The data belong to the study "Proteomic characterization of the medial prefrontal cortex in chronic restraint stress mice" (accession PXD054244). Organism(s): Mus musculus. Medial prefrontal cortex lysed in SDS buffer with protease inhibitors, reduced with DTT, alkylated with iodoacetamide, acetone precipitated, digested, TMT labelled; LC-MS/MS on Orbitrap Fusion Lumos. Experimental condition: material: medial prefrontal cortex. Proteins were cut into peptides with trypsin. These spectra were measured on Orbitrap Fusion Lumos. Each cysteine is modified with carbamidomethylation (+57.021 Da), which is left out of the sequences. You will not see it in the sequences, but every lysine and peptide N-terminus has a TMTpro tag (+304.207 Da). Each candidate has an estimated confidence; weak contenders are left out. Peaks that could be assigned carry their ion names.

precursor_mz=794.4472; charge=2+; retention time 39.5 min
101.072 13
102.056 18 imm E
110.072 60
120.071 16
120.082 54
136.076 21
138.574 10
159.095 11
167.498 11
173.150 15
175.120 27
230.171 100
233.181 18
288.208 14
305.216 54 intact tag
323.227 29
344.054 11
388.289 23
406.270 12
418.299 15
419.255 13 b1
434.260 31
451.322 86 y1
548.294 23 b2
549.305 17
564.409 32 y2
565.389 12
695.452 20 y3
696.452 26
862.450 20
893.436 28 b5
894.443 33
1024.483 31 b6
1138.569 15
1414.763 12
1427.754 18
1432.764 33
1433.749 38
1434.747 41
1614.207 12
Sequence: NEMDVMIK 98%
Elemental formula: C56[13C]14H120N12[15N]4O20S2; Error: +8.9 ppm; Bonds covered: 5 of 7; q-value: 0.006; From protein: Inositol monophosphatase 1 (Impa1, O55023); Observed mass: 1586.880 Da; Residues whose order the peaks leave open: M3-V5